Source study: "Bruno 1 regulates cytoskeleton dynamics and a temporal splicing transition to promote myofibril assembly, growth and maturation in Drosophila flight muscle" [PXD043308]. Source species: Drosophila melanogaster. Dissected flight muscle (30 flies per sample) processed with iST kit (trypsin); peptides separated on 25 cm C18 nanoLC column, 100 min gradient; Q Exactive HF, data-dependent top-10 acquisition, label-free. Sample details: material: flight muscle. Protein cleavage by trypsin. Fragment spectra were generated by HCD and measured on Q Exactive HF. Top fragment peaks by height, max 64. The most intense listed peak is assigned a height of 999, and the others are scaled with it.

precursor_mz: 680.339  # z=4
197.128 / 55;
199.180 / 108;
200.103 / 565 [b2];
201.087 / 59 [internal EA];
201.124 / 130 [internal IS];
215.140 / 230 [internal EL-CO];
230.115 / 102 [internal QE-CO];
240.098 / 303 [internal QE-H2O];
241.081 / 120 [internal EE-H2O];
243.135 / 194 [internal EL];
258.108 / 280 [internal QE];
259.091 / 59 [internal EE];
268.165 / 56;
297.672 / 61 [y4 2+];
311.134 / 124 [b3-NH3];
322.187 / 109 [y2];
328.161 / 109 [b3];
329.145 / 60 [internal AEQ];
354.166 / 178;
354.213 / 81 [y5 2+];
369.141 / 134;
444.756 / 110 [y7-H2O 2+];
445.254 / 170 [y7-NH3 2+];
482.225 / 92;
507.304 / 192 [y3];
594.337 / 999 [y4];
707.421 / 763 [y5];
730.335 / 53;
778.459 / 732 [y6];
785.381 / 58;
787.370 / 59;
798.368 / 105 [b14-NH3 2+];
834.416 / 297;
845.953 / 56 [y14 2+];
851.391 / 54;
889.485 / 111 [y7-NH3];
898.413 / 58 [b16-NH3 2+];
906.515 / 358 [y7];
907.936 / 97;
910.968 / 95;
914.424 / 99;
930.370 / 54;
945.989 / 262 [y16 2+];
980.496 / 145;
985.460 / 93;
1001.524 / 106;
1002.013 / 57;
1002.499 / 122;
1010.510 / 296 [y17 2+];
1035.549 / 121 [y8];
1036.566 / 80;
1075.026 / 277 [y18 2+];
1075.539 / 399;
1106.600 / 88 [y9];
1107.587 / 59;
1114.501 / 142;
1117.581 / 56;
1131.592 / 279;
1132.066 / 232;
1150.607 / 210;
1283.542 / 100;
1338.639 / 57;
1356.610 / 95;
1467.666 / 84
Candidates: {"AQQELEEAEERADLAEQAISK(cam)FR": "good"}
Mods: carbamidomethylation on K21 | Chemical formula: C114H184N34O43 | Share of listed intensity explained: 66% | Bonds covered: 14 of 22 | Stretches of unproven order: A1-Q2, E4-L5, A8-E9, E10-L14, F22-R23